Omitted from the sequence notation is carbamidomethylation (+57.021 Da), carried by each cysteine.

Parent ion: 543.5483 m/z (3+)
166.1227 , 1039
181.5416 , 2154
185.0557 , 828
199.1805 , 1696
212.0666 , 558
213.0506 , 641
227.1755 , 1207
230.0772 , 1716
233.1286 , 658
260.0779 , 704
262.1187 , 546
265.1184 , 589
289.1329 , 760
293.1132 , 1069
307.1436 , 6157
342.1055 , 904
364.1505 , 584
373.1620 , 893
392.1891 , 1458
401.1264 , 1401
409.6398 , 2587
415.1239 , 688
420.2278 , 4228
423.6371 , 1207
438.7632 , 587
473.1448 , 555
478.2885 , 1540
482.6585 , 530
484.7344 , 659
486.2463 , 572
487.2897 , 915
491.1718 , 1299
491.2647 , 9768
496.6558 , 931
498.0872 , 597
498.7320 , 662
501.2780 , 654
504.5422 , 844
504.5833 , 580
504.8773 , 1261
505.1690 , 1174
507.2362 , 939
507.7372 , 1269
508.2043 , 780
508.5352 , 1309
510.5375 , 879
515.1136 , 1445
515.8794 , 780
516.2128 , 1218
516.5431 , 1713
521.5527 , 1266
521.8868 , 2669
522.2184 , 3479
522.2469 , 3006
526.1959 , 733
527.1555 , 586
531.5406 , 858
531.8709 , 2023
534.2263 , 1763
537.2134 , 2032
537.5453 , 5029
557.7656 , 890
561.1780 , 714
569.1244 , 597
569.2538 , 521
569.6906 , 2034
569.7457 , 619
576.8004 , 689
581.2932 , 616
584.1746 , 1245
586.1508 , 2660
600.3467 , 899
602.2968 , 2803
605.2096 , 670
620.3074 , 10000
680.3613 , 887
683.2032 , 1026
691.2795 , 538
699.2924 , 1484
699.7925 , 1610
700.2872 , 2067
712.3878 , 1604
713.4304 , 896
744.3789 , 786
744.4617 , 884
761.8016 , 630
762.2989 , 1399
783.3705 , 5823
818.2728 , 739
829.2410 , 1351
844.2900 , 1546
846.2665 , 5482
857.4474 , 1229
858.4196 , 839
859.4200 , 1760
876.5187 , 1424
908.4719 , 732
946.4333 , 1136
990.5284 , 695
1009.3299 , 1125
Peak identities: none made
Best candidate: none found
Observed mass: 1627.623 Da

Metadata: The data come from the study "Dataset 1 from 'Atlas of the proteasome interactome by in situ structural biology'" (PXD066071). Species: Homo sapiens. Recorded for this sample: treatment: in situ SDA crosslinking with UV; fraction: SEC fraction 10. Enzyme used for proteolysis: trypsin. These spectra were measured on Orbitrap Eclipse.